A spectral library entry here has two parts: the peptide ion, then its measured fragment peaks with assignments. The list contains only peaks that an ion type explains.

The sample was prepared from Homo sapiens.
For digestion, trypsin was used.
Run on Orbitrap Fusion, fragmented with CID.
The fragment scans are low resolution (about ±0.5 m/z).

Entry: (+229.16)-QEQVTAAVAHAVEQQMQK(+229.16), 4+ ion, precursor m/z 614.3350
```text
718.31 | 1000 "b12++"
910.83 | 662 "b15++"
504.42 | 600 "y2"
376.36 | 289 "y1"
635.36 | 182 "y3"
505.60 | 124 "y2 isotope"
976.18 | 97 "b16++"
668.63 | 72 "b11++"
636.43 | 58 "y3 isotope"
377.38 | 44 "y1 isotope"
632.93 | 28 "b10++"
714.45 | 23 "b4"
785.07 | 21 "y12++"
```
Confidence: confident, 99%

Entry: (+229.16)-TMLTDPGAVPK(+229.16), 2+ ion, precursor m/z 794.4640
```text
473.39 | 1000 "y2"
474.35 | 346 "y2 isotope"
376.34 | 290 "y1"
575.28 | 220 "b3"
1115.30 | 175 "b9"
462.30 | 157 "b2"
676.28 | 152 "b4"
700.37 | 123 "y5"
576.40 | 108 "b3 isotope"
331.30 | 89 "b1"
572.41 | 61 "y3"
```
Confidence: confident, 99%